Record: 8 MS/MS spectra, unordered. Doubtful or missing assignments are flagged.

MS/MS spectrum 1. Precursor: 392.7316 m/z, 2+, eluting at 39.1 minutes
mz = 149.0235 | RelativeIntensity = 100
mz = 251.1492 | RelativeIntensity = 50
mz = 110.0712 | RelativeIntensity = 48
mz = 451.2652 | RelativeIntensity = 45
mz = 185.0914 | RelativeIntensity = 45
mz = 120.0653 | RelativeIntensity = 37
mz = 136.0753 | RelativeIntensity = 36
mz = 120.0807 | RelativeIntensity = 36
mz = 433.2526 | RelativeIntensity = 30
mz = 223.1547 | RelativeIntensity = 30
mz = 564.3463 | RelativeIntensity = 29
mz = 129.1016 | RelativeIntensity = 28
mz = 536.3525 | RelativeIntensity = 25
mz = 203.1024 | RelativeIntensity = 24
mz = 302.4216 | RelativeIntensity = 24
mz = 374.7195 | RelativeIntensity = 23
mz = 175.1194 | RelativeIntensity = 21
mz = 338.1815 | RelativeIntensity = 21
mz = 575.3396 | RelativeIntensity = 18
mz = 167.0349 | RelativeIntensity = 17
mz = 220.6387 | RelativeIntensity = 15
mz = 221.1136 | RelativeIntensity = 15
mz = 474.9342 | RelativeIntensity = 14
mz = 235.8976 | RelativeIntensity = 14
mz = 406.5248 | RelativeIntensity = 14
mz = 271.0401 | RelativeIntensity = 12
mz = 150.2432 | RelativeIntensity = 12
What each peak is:
ion	m/z
y(1)	120.07
y(2)	221.11
b(2)	251.15
b(3)	338.18
b(4)	451.27
b(5)	564.35
y(2)-H2O	203.10
b(4)-H2O	433.25
a(2)	223.15
a(5)	536.35
imm H	110.07
Top candidate: HLSLLTT (prob. 99%)
From protein: Vitamin D-binding protein (GC, P02774)
Specificity: one end was not made by the enzyme

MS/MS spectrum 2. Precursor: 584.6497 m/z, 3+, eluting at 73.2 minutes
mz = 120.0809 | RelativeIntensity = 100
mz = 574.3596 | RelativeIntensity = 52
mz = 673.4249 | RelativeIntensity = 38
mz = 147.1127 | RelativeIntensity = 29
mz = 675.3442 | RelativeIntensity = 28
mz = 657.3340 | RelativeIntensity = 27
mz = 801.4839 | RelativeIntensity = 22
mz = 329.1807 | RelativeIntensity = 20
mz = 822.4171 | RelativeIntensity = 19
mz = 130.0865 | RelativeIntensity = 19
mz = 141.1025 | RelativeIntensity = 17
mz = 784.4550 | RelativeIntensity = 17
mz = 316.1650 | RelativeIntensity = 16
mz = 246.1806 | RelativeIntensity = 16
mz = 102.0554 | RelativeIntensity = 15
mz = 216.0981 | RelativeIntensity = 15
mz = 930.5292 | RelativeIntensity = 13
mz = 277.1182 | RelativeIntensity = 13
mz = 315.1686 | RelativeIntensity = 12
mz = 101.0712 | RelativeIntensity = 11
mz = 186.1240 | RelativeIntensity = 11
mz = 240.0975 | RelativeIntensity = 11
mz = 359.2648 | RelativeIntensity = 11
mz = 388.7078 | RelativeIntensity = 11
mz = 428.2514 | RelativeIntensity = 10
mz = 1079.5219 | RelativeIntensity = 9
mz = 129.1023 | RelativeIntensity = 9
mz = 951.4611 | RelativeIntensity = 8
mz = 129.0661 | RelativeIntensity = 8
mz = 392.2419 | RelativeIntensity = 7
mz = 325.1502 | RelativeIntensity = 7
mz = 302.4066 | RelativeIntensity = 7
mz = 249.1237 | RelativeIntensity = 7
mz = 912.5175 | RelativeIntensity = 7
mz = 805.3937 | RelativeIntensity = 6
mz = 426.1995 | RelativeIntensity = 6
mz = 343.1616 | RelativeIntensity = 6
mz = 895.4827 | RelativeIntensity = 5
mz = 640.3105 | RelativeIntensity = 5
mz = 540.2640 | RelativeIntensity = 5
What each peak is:
ion	m/z
y(1)	147.11
y(2)	246.18
y(3)	359.26
y(5)	574.36
y(6)	673.42
y(7)	801.48
y(8)	930.53
b(6)	675.34
b(7)	822.42
b(8)	951.46
b(9)	1079.52
b(9)(2+)	540.26
y(1)-H2O	129.10
y(1)-NH3	130.09
y(7)-NH3	784.46
y(7)-H2O(2+)	392.24
y(8)-H2O	912.52
b(2)-NH3	316.17
b(6)-H2O	657.33
b(7)-NH3	805.39
SQ internal	216.10
TF internal	249.12
FE internal	277.12
QVS internal	315.17
SQL internal	329.18
PSGT internal	343.16
VSQL internal	428.25
imm Q	101.07
imm E	102.06
imm F	120.08
Top candidate: K(+57.02)FPSGTFEQVSQLVK (prob. 65%) or (+57.02)-KFPSGTFEQVSQLVK (prob. 20%)
Localization is not certain.
From protein: Vitamin D-binding protein (GC, P02774)

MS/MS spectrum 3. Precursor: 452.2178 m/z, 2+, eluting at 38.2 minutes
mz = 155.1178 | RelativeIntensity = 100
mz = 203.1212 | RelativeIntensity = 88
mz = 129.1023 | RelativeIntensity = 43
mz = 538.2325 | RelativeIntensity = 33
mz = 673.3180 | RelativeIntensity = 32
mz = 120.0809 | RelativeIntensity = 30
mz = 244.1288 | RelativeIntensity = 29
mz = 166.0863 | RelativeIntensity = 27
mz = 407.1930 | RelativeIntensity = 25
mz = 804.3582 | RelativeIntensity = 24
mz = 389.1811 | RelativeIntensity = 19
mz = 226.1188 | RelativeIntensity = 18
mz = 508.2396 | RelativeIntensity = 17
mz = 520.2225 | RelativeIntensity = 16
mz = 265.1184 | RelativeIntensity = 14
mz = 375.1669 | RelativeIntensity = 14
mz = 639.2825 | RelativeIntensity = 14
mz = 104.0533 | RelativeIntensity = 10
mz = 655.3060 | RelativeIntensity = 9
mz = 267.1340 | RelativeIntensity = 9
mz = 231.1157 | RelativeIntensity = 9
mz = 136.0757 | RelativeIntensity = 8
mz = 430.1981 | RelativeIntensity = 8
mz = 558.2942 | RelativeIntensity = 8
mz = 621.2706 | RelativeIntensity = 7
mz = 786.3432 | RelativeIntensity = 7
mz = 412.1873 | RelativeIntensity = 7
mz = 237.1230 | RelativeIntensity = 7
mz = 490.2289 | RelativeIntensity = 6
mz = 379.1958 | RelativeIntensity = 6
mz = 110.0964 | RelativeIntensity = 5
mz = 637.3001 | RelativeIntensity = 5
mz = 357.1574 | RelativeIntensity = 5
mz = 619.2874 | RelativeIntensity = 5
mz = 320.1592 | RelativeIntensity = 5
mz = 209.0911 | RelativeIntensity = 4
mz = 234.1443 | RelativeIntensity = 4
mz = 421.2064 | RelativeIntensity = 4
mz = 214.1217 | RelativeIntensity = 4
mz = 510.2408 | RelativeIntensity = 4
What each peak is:
ion	m/z
y(1)	166.09
y(2)	267.13
y(3)	430.20
y(4)	558.29
y(5)	673.32
y(6)	804.36
b(2)	231.12
b(5)	637.30
y(3)-H2O	412.19
y(5)-H2O	655.31
y(6)-H2O	786.34
b(5)-H2O	619.29
a(2)	203.12
YT-CO internal	237.12
DK internal	244.13
YT internal	265.12
MDK internal	375.17
DKY internal	407.19
DKYT internal	508.24
MDKY internal	538.23
imm M	104.05
imm F	120.08
imm Y	136.08
Top candidate: VMDKYTF (prob. 99%)
From protein: Vitamin D-binding protein (GC, P02774)
Specificity: one end was not made by the enzyme

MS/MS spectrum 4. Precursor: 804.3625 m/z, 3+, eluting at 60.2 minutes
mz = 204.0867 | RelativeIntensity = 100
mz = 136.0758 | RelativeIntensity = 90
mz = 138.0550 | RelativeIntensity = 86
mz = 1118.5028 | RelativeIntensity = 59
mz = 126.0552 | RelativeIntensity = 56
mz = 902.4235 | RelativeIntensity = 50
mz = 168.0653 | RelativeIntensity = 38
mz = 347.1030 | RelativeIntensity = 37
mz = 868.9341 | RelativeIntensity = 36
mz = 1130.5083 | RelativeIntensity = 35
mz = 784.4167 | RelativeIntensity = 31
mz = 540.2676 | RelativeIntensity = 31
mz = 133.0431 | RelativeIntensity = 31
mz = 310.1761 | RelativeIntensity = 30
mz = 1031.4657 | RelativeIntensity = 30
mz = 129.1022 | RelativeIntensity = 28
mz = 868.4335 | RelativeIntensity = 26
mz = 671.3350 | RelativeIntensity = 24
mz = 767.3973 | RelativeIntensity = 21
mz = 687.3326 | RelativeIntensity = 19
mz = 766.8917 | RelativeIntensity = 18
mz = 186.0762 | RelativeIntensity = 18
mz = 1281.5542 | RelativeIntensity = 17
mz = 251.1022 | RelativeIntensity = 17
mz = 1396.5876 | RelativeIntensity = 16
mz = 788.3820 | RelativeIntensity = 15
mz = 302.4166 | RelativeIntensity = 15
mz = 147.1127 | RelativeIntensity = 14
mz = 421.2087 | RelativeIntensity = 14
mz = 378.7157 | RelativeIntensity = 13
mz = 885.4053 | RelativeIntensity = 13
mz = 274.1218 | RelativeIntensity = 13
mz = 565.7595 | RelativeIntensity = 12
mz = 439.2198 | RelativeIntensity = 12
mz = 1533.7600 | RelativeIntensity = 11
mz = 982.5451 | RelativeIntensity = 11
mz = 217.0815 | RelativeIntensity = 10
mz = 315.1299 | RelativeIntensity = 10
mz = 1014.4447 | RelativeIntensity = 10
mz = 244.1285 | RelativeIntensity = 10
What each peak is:
ion	m/z
y(1)	147.11
y(2)	310.18
y(3)	439.22
y(4)	540.27
y(5)	687.33
y(6)	788.38
y(7)	902.42
y(8)	1031.47
y(9)	1118.50
y(10)	1281.55
y(11)	1396.59
b(6)	671.34
b(7)	784.42
b(10)	1130.51
b(10)(2+)	565.76
y(1)-H2O	129.10
y(3)-H2O	421.21
y(7)-NH3	885.41
y(8)-NH3	1014.44
b(7)-NH3	767.40
SE internal	217.08
DK internal	244.13
YS internal	251.10
LC(+57.02) internal	274.12
GQE internal	315.13
C(+57.02)AD internal	347.10
imm C(cam)	133.04
imm Y	136.08
Top candidate: IDKGQELC(+57.02)ADYSENTFTEYK (prob. 99%)
From protein: Vitamin D-binding protein (GC, P02774)
Specificity: one end was not made by the enzyme

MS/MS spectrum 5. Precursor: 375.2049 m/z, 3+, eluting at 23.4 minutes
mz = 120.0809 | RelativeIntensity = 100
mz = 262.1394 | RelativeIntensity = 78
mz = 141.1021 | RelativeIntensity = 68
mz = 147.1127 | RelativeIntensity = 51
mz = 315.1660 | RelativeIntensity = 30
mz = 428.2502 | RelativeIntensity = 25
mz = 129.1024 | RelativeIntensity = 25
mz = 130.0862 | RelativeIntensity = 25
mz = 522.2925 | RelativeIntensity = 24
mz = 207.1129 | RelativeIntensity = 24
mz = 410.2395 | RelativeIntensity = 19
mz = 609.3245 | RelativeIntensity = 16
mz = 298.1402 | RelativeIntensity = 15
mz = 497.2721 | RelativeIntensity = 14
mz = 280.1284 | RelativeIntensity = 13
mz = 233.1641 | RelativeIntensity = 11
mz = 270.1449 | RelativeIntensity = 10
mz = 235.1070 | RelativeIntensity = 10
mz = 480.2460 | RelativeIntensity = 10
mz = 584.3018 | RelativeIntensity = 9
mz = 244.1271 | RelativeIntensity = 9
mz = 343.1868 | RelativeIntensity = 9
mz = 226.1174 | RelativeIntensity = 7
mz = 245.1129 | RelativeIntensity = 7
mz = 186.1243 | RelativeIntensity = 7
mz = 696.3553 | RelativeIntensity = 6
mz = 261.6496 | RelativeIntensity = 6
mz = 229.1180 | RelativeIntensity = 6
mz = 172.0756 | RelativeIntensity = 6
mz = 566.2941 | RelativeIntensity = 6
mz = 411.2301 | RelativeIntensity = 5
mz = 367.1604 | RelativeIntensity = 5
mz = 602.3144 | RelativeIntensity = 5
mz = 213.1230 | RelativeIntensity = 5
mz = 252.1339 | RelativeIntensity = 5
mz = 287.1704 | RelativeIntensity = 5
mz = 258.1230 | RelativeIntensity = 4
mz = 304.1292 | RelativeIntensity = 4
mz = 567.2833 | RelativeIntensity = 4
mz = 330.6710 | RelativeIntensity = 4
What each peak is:
ion	m/z
y(1)	147.11
y(2)	262.14
y(4)	522.29
y(4)(2+)	261.65
y(5)	609.32
y(6)	696.36
b(2)	315.17
b(3)	428.25
b(5)	602.31
y(1)-H2O	129.10
y(1)-NH3	130.09
y(2)-H2O	244.13
y(2)-NH3	245.11
b(2)-NH3	298.14
b(3)-H2O	410.24
b(4)-H2O	497.27
b(5)-H2O	584.30
b(8)-H2O(2+)	480.25
a(2)	287.17
SF-CO internal	207.11
ID internal	229.12
SF internal	235.11
imm F	120.08
Top candidate: K(+57.02)ELSSFIDK (prob. 45%) or (+57.02)-KELSSFIDK (prob. 40%)
Localization is not certain.
From protein: Vitamin D-binding protein (GC, P02774)

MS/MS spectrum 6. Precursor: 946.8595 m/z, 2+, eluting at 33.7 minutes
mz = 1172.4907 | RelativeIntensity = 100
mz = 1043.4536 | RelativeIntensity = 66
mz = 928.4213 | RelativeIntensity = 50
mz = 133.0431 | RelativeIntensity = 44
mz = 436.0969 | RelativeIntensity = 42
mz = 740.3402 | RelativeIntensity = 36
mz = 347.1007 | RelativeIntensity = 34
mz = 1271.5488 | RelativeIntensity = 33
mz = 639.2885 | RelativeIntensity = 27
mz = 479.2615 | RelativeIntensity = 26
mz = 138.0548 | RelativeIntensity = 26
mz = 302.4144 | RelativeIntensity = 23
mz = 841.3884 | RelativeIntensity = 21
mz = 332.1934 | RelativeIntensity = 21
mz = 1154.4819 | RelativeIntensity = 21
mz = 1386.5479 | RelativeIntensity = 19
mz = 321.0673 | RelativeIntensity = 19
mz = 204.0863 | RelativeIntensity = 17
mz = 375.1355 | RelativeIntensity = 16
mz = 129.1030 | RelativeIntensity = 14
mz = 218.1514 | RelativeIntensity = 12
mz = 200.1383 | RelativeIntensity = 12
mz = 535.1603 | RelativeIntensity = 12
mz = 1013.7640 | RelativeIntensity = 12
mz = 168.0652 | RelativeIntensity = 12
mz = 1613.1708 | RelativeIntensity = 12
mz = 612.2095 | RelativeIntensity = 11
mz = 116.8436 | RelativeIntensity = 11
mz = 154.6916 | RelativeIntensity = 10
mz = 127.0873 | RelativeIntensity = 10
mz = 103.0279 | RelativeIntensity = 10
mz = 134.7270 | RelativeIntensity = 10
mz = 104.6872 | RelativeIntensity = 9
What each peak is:
ion	m/z
y(2)	218.15
y(3)	332.19
y(4)	479.26
y(5)	639.29
y(6)	740.34
y(7)	841.39
y(8)	928.42
y(9)	1043.45
y(10)	1172.49
y(11)	1271.55
b(3)	347.10
y(1)-H2O	129.10
y(2)-H2O	200.14
y(10)-H2O	1154.48
C(+57.02)C(+57.02) internal	321.07
C(+57.02)DV internal	375.14
C(+57.02)C(+57.02)D internal	436.10
imm C(cam)	133.04
Top candidate: GEC(+57.02)C(+57.02)DVEDSTTC(+57.02)FNAK (prob. 99%)
From protein: Vitamin D-binding protein (GC, P02774)
Specificity: one end was not made by the enzyme

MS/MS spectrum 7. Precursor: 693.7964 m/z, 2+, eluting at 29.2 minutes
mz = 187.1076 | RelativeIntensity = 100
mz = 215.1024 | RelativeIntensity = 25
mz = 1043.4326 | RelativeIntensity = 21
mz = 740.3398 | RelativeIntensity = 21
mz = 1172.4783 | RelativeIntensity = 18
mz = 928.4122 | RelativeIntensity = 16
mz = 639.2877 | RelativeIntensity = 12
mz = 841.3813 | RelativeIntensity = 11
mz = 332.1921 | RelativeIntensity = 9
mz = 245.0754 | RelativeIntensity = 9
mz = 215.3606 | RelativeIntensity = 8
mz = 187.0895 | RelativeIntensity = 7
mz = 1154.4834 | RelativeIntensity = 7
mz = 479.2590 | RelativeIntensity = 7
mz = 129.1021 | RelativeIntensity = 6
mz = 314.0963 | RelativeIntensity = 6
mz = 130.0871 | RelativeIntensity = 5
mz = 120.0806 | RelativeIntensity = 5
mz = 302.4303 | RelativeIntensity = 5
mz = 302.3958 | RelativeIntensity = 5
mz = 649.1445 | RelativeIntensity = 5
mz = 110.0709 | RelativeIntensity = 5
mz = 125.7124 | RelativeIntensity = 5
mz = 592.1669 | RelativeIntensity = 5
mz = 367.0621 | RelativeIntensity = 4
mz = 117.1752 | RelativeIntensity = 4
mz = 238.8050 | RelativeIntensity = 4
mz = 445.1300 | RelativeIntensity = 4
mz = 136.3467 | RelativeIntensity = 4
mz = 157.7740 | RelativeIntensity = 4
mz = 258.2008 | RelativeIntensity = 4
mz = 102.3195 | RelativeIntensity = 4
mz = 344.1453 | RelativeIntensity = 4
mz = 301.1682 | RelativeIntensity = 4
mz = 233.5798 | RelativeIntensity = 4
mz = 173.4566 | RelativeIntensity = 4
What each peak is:
ion	m/z
y(3)	332.19
y(4)	479.26
y(5)	639.29
y(6)	740.34
y(7)	841.38
y(8)	928.41
y(9)	1043.43
y(10)	1172.48
b(2)	215.10
b(3)	344.15
y(1)-H2O	129.10
y(1)-NH3	130.09
y(10)-H2O	1154.48
a(2)	187.11
ED internal	245.08
imm F	120.08
Top candidate: DVEDSTTC(+57.02)FNAK (prob. 99%)
From protein: Vitamin D-binding protein (GC, P02774)
Specificity: one end was not made by the enzyme

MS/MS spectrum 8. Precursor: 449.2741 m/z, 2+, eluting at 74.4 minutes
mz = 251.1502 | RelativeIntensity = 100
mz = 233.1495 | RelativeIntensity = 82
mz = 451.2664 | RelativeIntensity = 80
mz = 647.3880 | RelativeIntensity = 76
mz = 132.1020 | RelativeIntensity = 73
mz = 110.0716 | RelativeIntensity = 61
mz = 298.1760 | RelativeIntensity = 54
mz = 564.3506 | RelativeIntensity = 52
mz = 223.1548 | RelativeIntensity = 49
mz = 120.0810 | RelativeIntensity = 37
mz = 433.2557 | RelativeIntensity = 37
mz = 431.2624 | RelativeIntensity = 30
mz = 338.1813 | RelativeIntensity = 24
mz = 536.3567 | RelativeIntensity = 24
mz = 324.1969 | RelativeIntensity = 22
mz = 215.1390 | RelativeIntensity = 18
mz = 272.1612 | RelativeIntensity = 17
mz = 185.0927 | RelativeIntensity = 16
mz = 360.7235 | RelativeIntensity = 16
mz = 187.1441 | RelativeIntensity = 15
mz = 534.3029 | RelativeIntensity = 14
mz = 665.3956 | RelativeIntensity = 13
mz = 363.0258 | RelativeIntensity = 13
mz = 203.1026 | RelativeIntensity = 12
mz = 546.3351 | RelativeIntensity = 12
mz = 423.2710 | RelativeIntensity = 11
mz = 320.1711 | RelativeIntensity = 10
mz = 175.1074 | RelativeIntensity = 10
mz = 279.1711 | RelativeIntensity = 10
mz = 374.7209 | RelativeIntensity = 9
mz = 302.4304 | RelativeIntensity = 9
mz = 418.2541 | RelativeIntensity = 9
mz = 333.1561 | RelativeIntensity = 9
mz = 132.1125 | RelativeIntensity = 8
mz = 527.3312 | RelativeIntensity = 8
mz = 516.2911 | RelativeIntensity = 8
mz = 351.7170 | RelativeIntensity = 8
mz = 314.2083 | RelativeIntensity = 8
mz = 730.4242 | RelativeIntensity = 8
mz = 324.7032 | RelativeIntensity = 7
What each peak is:
ion	m/z
y(1)	132.10
y(2)	233.15
b(2)	251.15
b(3)	338.18
b(4)	451.27
b(5)	564.35
b(6)	665.40
y(2)-H2O	215.14
b(3)-H2O	320.17
b(4)-H2O	433.26
b(5)-H2O	546.34
b(6)-H2O(2+)	324.20
b(7)-H2O(2+)	374.72
a(2)	223.15
a(4)	423.27
a(5)	536.36
TT-CO internal	175.11
TT-H2O internal	185.09
TT internal	203.10
LSL internal	314.21
imm H	110.07
Top candidate: HLSLLTTL (prob. 99%)
From protein: Vitamin D-binding protein (GC, P02774)
Specificity: one end was not made by the enzyme

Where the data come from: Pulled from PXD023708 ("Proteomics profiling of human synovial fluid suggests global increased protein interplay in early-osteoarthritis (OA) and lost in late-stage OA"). The sample was sourced from Homo sapiens. Hyaluronidase treatment, MARS Hu7 depletion, reduction/alkylation, ethanol precipitation, trypsin digestion, 30 kDa filter and C18 cleanup, iRT spike-in; EASY-nLC 1000 nano C18 125 min gradient on Q Exactive HF-X, DIA and DDA. Sample details: material: synovial fluid; clinical group: knee osteoarthritis. Peptides were generated by digestion with trypsin. Fragment spectra were generated by HCD and measured on Q Exactive HF-X.